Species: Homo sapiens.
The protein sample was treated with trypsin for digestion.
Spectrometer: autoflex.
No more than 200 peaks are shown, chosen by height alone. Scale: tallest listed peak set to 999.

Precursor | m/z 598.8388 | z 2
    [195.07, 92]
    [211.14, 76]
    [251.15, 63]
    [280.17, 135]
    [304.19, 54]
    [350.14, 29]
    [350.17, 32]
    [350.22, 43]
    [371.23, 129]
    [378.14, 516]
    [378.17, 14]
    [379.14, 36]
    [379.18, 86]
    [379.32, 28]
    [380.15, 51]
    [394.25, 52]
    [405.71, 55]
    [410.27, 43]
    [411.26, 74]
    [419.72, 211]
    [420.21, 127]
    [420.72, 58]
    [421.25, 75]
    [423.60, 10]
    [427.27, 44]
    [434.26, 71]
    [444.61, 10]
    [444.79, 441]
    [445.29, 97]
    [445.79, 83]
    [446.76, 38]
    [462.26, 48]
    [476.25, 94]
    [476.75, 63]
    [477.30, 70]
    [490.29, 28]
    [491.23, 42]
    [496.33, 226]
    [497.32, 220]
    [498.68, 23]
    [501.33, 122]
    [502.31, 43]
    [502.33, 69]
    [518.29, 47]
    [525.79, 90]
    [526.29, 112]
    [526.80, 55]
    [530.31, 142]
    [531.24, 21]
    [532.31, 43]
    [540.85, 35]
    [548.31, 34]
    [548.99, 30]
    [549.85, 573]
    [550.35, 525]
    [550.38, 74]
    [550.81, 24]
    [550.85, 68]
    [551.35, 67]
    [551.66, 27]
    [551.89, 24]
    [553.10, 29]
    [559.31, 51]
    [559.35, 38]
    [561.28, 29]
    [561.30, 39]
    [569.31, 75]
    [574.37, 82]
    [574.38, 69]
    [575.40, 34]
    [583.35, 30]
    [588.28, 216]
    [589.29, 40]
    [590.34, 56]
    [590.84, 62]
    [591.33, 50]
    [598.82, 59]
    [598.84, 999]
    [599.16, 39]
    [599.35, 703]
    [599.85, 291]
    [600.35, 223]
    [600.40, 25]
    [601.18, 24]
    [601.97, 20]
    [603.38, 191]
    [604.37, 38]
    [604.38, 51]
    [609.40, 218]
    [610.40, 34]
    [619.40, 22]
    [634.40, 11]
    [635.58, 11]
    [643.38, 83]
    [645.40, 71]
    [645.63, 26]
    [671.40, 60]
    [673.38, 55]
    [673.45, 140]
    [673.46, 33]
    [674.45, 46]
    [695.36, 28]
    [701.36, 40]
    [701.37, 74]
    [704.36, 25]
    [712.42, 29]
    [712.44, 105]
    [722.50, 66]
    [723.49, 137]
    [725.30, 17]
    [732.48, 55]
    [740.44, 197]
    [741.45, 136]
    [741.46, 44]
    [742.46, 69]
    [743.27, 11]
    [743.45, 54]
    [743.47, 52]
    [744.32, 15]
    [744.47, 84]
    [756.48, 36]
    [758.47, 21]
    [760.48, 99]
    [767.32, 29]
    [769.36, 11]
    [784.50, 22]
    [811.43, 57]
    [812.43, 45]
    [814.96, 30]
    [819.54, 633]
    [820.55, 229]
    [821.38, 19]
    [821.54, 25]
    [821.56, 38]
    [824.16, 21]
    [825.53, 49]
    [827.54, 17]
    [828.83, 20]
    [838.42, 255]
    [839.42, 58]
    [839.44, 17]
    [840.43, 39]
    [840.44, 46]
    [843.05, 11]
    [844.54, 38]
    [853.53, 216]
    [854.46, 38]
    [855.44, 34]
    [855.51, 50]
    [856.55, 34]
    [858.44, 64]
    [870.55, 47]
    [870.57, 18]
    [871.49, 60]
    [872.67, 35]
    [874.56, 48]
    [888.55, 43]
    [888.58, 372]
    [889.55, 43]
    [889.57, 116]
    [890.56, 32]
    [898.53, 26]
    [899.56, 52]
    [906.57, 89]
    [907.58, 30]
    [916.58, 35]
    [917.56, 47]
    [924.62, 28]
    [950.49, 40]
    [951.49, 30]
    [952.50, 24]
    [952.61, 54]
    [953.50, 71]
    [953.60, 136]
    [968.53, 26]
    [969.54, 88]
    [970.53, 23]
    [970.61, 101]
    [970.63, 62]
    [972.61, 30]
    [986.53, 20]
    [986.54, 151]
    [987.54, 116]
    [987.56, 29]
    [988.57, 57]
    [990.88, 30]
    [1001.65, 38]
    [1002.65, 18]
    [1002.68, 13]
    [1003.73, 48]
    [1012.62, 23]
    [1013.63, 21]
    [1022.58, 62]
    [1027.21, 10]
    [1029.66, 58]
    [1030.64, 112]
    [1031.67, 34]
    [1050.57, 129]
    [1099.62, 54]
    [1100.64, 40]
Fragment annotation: 496.33 = y4, 609.40 = y5, 722.50 = y6, 819.54 = y7, 410.27 = y7++, 986.54 = y8, 1099.62 = y9, 211.14 = b2, 378.14 = b3, 588.28 = b5, 701.37 = b6, 838.42 = b7, 419.72 = b7++, 476.25 = b8++, 1050.57 = b9, 525.79 = b9++, 888.58 = y8-H3PO4, 968.53 = y8-H2O, 444.79 = y8-H3PO4++, 1001.65 = y9-H3PO4, 501.33 = y9-H3PO4++, 280.17 = b3-H3PO4, 490.29 = b5-H3PO4, 603.38 = b6-H3PO4, 740.44 = b7-H3PO4, 853.53 = b8-H3PO4, 427.27 = b8-H3PO4++, 952.61 = b9-H3PO4, 350.14 = a3, 1022.58 = a9, 549.85 = p-H3PO4++, 590.34 = p-NH3++, 598.84 = p++, 350.22 = int HIV, 574.37 = int PILHI, 379.14 = b3 isotope, 445.29 = y8-H3PO4++ isotope, 445.79 = y8-H3PO4++ 2nd isotope, 476.75 = b8++ isotope, 526.29 = b9++ isotope, 550.35 = p-H3PO4++ isotope, 550.85 = p-H3PO4++ 2nd isotope, 551.35 = p-H3PO4++ 3rd isotope, 599.35 = p++ isotope, 599.85 = p++ 2nd isotope, 600.35 = p++ 3rd isotope, 604.38 = b6-H3PO4 isotope, 610.40 = y5 isotope, 741.45 = b7-H3PO4 isotope, 742.46 = b7-H3PO4 2nd isotope, 820.55 = y7 isotope, 821.56 = y7 2nd isotope, 839.42 = b7 isotope, 840.43 = b7 2nd isotope, 987.54 = y8 isotope, 1002.65 = y9-H3PO4 isotope
ID: PLS[Phospho]PILHIVK [almost certain]
Elemental formula: C54H94N13O15P
Theoretical neutral mass: 1195.6730 Da
Cleavages seen: 9 of 9
Observed mass: 1195.663 Da